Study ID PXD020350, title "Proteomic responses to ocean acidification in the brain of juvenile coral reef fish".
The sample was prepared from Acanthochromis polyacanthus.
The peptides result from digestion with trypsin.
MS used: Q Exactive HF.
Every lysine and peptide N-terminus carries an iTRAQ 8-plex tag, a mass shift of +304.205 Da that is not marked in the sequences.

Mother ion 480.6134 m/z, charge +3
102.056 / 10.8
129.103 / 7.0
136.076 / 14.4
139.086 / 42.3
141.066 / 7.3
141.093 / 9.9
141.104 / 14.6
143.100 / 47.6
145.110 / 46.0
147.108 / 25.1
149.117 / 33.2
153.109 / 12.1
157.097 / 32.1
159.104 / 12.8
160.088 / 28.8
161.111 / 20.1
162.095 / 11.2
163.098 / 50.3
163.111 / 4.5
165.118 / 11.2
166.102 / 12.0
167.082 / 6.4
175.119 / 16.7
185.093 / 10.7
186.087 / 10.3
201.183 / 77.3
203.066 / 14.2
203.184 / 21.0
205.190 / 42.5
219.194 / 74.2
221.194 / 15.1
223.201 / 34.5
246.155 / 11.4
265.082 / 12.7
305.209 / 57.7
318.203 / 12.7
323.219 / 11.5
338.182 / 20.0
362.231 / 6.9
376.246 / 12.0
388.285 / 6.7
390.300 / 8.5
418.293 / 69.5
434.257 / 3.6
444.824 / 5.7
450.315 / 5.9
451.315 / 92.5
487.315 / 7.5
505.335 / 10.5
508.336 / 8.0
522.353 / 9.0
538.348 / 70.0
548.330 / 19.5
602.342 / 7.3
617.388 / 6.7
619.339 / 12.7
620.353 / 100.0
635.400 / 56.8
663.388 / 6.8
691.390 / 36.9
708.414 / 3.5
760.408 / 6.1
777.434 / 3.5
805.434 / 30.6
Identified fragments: {"451.315": "y_1", "538.348": "y_2", "635.400": "y_3", "318.203": "y_3++", "418.293": "b_1", "620.353": "b_3", "691.390": "b_4", "805.434": "b_5", "617.388": "y_3-H2O", "487.315": "b_2-H2O", "602.342": "b_3-H2O", "390.300": "a_1", "777.434": "a_5", "305.209": "tag ion"}
Match: ISDANPSK
Assignment confidence: 0.99
Other possibilities: none close
Error: -4.0 ppm
Intensity explained: 37%
Bonds covered: 6 of 7
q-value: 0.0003
Source protein: Fructose-bisphosphate aldolase (A0A3Q1EBL1)